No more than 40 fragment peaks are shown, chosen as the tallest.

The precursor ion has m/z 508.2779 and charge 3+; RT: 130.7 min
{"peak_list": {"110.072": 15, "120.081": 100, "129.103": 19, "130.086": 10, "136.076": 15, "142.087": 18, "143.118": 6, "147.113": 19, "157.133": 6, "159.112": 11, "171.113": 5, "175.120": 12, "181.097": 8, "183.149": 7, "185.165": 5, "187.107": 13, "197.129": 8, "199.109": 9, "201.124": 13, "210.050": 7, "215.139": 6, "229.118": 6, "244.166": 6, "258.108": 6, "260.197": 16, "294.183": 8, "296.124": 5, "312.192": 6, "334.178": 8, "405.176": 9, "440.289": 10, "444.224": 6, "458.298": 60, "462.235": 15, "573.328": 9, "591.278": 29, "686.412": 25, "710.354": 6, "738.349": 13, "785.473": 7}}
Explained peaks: 147.11 is y1 +K, 260.20 is y2 +L, 458.30 is y4 +PT, 573.33 is y5 +D, 686.41 is y6 +L, 785.47 is y7 +V, 334.18 is b2 +K[+58.0055]F, 462.24 is b3 +Q, 591.28 is b4 +E, 738.35 is b5 +F, 129.10 is y1-H2O, 130.09 is y1-NH3, 440.29 is y4-H2O, 444.22 is b3-H2O, 159.11 is a1, 710.35 is a5, 171.11 is internal PT-CO, 181.10 is internal PT-H2O, 197.13 is internal TL-H2O, 199.11 is internal PT, 201.12 is internal LD-CO, 215.14 is internal TL, 229.12 is internal LD, 258.11 is internal QE, 294.18 is internal PTL-H2O, 312.19 is internal PTL, 405.18 is internal FQE, 120.08 is imm. F
Best candidate: K[+58.0055]FQEFVLDPTLK
Assignment confidence: 75%
Also possible: n/a

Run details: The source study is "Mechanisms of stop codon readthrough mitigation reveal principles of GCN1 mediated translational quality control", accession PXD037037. Species in the dataset: Caenorhabditis elegans and Homo sapiens. Digestion was done with trypsin. The instrument in this experiment was Q Exactive HF; ions were fragmented by HCD.